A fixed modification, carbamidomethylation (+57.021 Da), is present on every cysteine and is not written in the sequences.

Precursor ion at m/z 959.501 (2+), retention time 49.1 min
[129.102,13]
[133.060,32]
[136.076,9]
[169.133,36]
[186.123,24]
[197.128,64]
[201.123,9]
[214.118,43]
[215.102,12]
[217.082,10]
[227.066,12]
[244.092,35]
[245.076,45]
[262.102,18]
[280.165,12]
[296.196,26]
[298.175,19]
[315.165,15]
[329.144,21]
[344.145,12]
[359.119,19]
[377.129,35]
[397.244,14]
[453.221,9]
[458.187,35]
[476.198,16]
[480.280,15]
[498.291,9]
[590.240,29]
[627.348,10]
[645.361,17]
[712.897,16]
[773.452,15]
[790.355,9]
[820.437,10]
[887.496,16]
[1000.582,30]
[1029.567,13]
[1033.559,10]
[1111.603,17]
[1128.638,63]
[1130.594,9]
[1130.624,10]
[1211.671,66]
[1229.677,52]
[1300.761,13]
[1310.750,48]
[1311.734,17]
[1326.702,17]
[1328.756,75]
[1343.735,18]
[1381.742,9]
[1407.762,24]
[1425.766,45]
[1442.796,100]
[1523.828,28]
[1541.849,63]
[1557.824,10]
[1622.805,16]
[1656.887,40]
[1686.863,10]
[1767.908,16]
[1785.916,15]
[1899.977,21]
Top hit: VPVTTFKNLQTVNVDEN
Probability correct: 0.99
PTMs: none; Elemental formula: C84H136N22O29; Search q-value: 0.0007; Protein's organism: Mus musculus
Marked peaks:
- 133.060: y1
- 169.133: a2
- 186.123: int(VN-CO)
- 197.128: b2
- 201.123: int(VT)
- 214.118: int(VN)
- 215.102: int(VD)
- 244.092: y2-H2O
- 245.076: y2-NH3
- 262.102: y2
- 280.165: int(PVT-H2O)
- 296.196: b3
- 298.175: int(PVT)
- 315.165: int(TVN)
- 329.144: int(NVD)
- 344.145: int(VDE)
- 359.119: y3-H2O
- 377.129: y3
- 397.244: b4
- 458.187: y4-H2O
- 476.198: y4
- 480.280: b5-H2O
- 498.291: b5
- 590.240: y5
- 627.348: b6-H2O
- 645.361: b6
- 712.897: b13-H2O++
- 773.452: b7
- 790.355: y7
- 820.437: b15-NH3++
- 887.496: b8
- 1000.582: b9
- 1111.603: b10-NH3
- 1128.638: b10
- 1211.671: b11-H2O
- 1229.677: b11
- 1300.761: a12
- 1310.750: b12-H2O
- 1311.734: b12-NH3
- 1328.756: b12
- 1425.766: b13-NH3
- 1442.796: b13
- 1622.805: y14
- 1656.887: b15
- 1767.908: b16-H2O

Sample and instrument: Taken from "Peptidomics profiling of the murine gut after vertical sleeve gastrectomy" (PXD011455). Sample species: Mus musculus. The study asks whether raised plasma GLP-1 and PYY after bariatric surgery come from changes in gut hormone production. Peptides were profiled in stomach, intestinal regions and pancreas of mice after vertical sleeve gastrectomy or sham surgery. Sample conditions: extract: 80% acetonitrile supernatant, HLB solid phase extraction, reduced and alkylated peptides. Which protease was used? None; the peptides were measured undigested. The instrument in this experiment was Q Exactive.